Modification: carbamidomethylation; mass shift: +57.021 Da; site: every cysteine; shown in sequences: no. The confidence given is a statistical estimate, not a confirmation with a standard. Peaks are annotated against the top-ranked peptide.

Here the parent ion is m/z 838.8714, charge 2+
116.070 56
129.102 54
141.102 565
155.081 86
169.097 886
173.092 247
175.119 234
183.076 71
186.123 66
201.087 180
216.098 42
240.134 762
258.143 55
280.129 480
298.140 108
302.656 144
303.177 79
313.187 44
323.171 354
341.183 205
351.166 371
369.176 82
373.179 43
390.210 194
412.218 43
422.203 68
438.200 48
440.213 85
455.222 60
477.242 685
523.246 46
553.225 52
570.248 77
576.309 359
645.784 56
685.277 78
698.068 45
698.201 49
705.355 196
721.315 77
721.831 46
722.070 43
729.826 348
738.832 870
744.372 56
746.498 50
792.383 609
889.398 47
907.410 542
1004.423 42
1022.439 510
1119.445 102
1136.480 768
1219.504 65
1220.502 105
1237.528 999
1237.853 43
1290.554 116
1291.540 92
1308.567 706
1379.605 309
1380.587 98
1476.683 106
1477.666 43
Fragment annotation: y11 at 1237.528, int. AP at 169.097, y14(2+) at 738.832, y10 at 1136.480, int. APA at 240.134, y12 at 1308.567, y4 at 477.242, y7 at 792.383, int. AP-CO at 141.102, y8 at 907.410, y9 at 1022.439, b3-H2O at 280.129, b4-H2O at 351.166, y5 at 576.309, y14-H2O(2+) at 729.826, y13 at 1379.605, a2 at 173.092, y1 at 175.119, a4 at 341.183, y6 at 705.355, y3 at 390.210, b2 at 201.087, y12-H2O at 1290.554, b3 at 298.140, y11-NH3 at 1220.502, y10-NH3 at 1119.445, y12-NH3 at 1291.540, b5 at 440.213, b4 at 369.176, y2 at 303.177, int. PAATND at 570.248, b2-H2O at 183.076, b5-H2O at 422.203, int. PAATN at 455.222, y12-H2O(2+) at 645.784, y8-H2O at 889.398, b6-H2O at 523.246, a5 at 412.218, y3-NH3 at 373.179, y9-H2O at 1004.423, int. TN at 216.098
Peptide candidates:
* EAPAATNDDSEVSSQR, 0.99
Theoretical neutral mass: 1675.7285 Da
Intensity explained: 88%
Cleavages seen: 14 of 15
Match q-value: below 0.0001
Protein match: Peptide N(4) (N acetyl beta) (EmuJ_000316900, A0A068XV94)
Residues: 606-621
Species: Echinococcus multilocularis
Measured neutral mass: 1675.728 Da

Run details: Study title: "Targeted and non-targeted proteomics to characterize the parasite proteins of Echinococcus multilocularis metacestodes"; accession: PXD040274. The sample derives from Echinococcus multilocularis. Conditions of this sample: material: metacestode vesicle tissue; method: nanoLC C18, Q Exactive, data-dependent label-free. enzyme=trypsin. The technique used to fragment the peptides was HCD.